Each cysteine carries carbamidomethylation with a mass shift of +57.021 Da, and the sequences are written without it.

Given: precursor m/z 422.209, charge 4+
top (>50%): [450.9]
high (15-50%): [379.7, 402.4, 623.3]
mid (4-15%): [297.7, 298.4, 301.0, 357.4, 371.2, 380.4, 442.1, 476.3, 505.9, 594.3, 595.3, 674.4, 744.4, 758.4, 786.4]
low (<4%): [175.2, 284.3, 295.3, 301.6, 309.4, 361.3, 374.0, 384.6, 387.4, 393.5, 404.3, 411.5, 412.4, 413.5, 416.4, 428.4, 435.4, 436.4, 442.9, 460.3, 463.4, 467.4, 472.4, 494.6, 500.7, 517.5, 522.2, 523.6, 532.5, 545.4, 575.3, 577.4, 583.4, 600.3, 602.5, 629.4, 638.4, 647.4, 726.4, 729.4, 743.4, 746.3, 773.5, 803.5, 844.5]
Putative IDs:
* GFRDFYPGEQSARR (prob. 99%)
Mods: none
Molecular formula: C74H108N24O22
Share of listed intensity explained: 53%
Cleavages seen: 6 of 13
Observed mass: 1684.807 Da
Residues whose order the peaks leave open: G1-D4, E9-R13
Peak assignments:
- y1, 175.2
- y6, 746.3
- y7, 803.5
- y8++, 450.9
- y8+++, 301.0
- y9++, 532.5
- b4, 476.3
- b5, 623.3
- b6, 786.4
- a5, 595.3
- a6, 758.4
- y3 or y7++, 402.4
- b7++ or y8-H2O++, 442.1

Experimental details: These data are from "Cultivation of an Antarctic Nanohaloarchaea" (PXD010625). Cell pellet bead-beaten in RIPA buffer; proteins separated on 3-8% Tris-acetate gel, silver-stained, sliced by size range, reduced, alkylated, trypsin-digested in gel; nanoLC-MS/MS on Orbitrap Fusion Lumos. Sample conditions: run type: fraction series; organism: Candidatus Nanohaloarchaeum antarcticus with Halorubrum lacusprofundi (enrichment co-culture); material: cells (whole cell protein extract); extract: SDS-PAGE gel slice, in-gel trypsin digest; fraction: gel slice 52-95 kDa. The peptides come from proteins digested with trypsin. Spectra were acquired on Orbitrap Fusion Lumos. The fragment scans are low resolution (about ±0.5 m/z).